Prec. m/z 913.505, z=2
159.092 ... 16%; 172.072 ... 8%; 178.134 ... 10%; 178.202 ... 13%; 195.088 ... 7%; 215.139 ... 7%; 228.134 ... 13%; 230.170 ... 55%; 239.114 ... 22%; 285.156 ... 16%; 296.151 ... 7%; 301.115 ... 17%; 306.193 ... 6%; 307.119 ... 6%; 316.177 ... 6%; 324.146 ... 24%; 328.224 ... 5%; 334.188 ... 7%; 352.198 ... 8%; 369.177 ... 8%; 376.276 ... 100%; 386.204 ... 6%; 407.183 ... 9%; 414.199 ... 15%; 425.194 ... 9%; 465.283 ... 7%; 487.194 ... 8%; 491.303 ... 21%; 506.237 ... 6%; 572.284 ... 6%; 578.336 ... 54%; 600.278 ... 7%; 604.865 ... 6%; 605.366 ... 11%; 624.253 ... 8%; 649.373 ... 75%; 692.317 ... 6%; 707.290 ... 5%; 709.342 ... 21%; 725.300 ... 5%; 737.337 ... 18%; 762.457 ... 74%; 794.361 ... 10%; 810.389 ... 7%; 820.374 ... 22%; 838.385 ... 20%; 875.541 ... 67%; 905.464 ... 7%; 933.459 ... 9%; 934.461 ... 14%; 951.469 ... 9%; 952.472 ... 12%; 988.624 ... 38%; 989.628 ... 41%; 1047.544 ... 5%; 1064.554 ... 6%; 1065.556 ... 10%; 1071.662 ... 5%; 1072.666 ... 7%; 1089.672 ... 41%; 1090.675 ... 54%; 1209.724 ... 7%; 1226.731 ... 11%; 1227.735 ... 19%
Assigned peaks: {"159.092": "immonium W", "172.072": "int NG", "215.139": "int TI", "228.134": "b2", "230.170": "intact tag", "239.114": "int HT", "285.156": "b3", "296.151": "int WH-CO", "301.115": "int NGE", "324.146": "int WH", "328.224": "int TII", "334.188": "int HTI-H2O", "352.198": "int HTI", "376.276": "y1", "386.204": "a4", "407.183": "int WHT-H2O", "414.199": "b4", "425.194": "int WHT", "465.283": "int HTII", "487.194": "int NGEW", "491.303": "y2", "572.284": "a5", "578.336": "y3", "600.278": "b5", "604.865": "y9-H2O++", "649.373": "y4", "709.342": "a6", "737.337": "b6", "762.457": "y5", "810.389": "a7", "820.374": "b7-H2O", "838.385": "b7", "875.541": "y6", "933.459": "b8-H2O", "951.469": "b8", "988.624": "y7", "989.628": "y7 isotope", "1064.554": "b9", "1071.662": "y8-H2O", "1089.672": "y8", "1090.675": "y8 isotope", "1226.731": "y9"}
Plausible peptides:
1. INGEWHTIILASDK(+229.16)	99%
Chemical formula: C80[13C]4H133N20[15N]O24
Share of listed intensity explained: 84%
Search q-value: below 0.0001
Neutral mass: 1824.995 Da
Order not fixed by the main ion series: I1-N2

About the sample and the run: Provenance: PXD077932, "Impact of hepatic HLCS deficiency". Sample: Mus musculus. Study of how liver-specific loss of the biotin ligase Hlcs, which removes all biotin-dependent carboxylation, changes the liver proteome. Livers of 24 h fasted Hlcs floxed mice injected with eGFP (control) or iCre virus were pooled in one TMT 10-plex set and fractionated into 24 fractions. Experimental condition: run type: fraction series; material: liver; genotype: Hlcs floxed; time: 24 h fasted; tmt mix: eGFP-injected control and iCre-injected Hlcs liver knockout; fraction: 3. Protein cleavage by trypsin. MS2 spectra: HCD, acquired on Orbitrap Fusion Lumos.